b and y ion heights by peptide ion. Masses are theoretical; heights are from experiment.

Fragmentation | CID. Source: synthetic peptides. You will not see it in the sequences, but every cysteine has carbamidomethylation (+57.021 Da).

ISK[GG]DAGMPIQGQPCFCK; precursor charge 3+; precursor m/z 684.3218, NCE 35
307.143	4	y2
315.166	2	b5(2+)
343.677	2	b6(2+)
356.151	18	y5(2+)
420.181	2	y6(2+)
443.261	4	b3
448.691	5	y7(2+)
454.212	4	y3
457.724	8	b8(2+)
512.721	27	y8(2+)
514.266	10	b9(2+)
558.288	4	b4
569.263	13	y9(2+)
578.295	27	b10(2+)
606.806	7	b11(2+)
614.242	5	y4
617.789	100	y10(2+)
629.325	11	b5
670.835	34	b12(2+)
711.295	89	y5
711.820	29	y12(2+)
719.361	3	b13(2+)
747.339	5	y13(2+)
799.377	11	b14(2+)
804.852	6	y14(2+)
817.387	64	b7
839.354	10	y6
872.911	7	b15(2+)
896.375	55	y7
914.440	4	b8
925.921	19	y15(2+)
952.926	7	b16(2+)
969.437	5	y16(2+)
1024.434	25	y8
1027.524	17	b9
1137.518	2	y9
1155.583	3	b10
1212.604	2	b11
1234.571	2	y10
1340.663	4	b12

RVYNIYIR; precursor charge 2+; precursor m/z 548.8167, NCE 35
175.119	52	y1
256.177	2	b2
288.203	9	y2
323.687	2	b5(2+)
405.219	4	b6(2+)
419.240	5	b3
451.266	13	y3
461.761	3	b7(2+)
470.766	3	y7(2+)
533.283	32	b4
564.350	12	y4
646.367	86	b5
678.393	15	y5
809.430	100	b6
841.457	62	y6
922.515	93	b7
940.525	62	y7

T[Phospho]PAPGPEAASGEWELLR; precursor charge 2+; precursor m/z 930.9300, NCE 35
350.111	1	b3
401.287	2	y3
530.330	1	y4
679.341	2	y12(2+)
707.852	2	y13(2+)
716.409	3	y5
730.281	1	b7
756.378	100	y14(2+)
791.897	19	y15(2+)
801.318	1	b8
840.423	3	y16(2+)
845.452	3	y6
872.355	7	b9
902.473	9	y7
989.505	5	y8
1060.542	4	y9
1131.579	3	y10
1357.675	2	y12
1414.696	1	y13
1511.749	9	y14

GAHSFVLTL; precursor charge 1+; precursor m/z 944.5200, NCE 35
353.157	3	b4
500.225	11	b5
599.294	65	b6
712.378	100	b7
813.425	99	b8
816.461	19	y7

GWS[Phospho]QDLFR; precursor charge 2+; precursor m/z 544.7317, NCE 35
175.119	28	y1
244.108	76	b2
275.653	1	y4(2+)
322.187	70	y2
339.682	3	y5(2+)
411.106	19	b3
423.181	5	y6(2+)
435.271	35	y3
516.221	24	y7(2+)
550.298	19	y4
654.192	16	b5
678.357	34	y5
767.276	9	b6
845.355	100	y6
914.344	10	b7

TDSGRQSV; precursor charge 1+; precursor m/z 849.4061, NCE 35
517.237	4	b5
633.331	100	y6
645.295	1	b6
732.327	1	b7

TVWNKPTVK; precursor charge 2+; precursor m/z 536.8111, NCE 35
201.123	6	b2
387.203	2	b3
414.224	1	b7(2+)
436.753	100	y7(2+)
444.282	12	y4
486.287	6	y8(2+)
501.246	2	b4
572.377	5	y5
629.341	1	b5
686.420	13	y6
726.393	4	b6
872.499	37	y7
926.509	5	b8

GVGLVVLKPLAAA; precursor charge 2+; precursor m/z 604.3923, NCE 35
214.119	5	b3
232.129	2	y3
327.203	22	b4
342.226	2	y7(2+)
345.213	1	y4
383.763	2	b8(2+)
391.760	1	y8(2+)
426.271	52	b5
441.295	3	y9(2+)
442.266	38	y5
488.831	7	b10(2+)
497.837	6	y10(2+)
524.350	25	b11(2+)
525.340	42	b6
526.347	21	y11(2+)
559.868	100	b12(2+)
570.361	73	y6
575.882	27	y12(2+)
638.424	67	b7
683.445	57	y7
766.519	35	b8
782.513	99	y8
863.571	2	b9
881.582	56	y9
976.655	10	b10
994.666	3	y10
1047.693	33	b11
1051.687	4	y11

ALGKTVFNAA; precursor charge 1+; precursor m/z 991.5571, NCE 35
370.245	6	b4
471.293	8	b5
570.361	32	b6
622.320	2	y6
717.429	42	b7
750.414	8	y7
807.436	31	y8
831.472	39	b8
902.509	100	b9
920.520	3	y9

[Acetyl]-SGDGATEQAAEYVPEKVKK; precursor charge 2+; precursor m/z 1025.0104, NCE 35
359.120	6	b4
374.276	4	y3
430.157	10	b5
502.371	7	y4
531.205	6	b6
595.843	1	y10(2+)
631.414	2	y5
660.247	6	b7
695.390	3	y12(2+)
728.466	100	y6
759.912	2	y13(2+)
788.306	3	b8
810.436	13	y14(2+)
827.535	20	y7
838.376	1	b16(2+)
845.954	4	y15(2+)
859.343	45	b9
874.465	62	y16(2+)
930.380	17	b10
951.958	4	b18(2+)
960.489	16	y18(2+)
990.598	23	y8
1059.422	14	b11
1119.641	16	y9
1190.678	23	y10
1222.486	9	b12
1261.715	23	y11
1321.554	4	b13
1389.774	8	y12
1518.816	5	y13
1619.864	3	y14
1774.813	7	b17
1902.908	3	b18

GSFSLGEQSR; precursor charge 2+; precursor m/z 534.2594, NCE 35
175.119	7	y1
262.151	6	y2
288.640	2	y5(2+)
292.129	4	b3
345.182	3	y6(2+)
379.161	9	b4
388.698	2	y7(2+)
390.210	10	y3
462.233	24	y8(2+)
492.245	25	b5
505.749	5	y9(2+)
519.252	15	y4
549.267	4	b6
576.274	100	y5
678.309	4	b7
689.358	31	y6
776.390	38	y7
806.368	4	b8
893.400	3	b9
923.458	2	y8